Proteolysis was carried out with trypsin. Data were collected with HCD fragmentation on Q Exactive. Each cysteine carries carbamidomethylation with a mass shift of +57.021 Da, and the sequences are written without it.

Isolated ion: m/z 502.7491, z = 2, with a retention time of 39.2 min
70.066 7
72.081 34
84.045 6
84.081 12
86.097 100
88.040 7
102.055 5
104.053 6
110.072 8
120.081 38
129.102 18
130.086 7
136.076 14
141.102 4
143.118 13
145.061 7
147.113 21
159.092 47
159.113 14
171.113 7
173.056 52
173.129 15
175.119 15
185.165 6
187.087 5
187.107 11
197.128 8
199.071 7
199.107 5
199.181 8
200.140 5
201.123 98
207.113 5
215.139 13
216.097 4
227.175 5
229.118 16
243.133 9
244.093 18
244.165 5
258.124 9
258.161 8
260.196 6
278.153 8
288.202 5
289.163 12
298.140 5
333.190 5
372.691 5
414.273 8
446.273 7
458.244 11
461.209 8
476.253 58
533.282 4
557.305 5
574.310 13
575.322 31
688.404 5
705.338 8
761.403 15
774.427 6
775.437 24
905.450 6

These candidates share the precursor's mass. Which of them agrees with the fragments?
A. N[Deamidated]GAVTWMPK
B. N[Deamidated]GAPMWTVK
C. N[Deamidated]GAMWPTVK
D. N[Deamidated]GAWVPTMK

It's D: N[Deamidated]GAWVPTMK. Match counts for b and y ions: 5 for A, 4 for B, 4 for C and 7 for D.

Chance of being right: 98%
Ion assignments: 147.113 (y1 +K); 278.153 (y2 +M); 476.253 (y4 +PT); 575.322 (y5 +V); 761.403 (y6 +W); 173.056 (b2 +N[Deamidated]G); 244.093 (b3 +A); 129.102 (y1-H2O); 130.086 (y1-NH3); 458.244 (y4-H2O); 372.691 (y6-NH3++); 88.040 (a1); 145.061 (a2); 216.097 (a3); 70.066 (immonium P); 72.081 (immonium V); 84.081 (immonium K-NH3); 104.053 (immonium M); 159.092 (immonium W)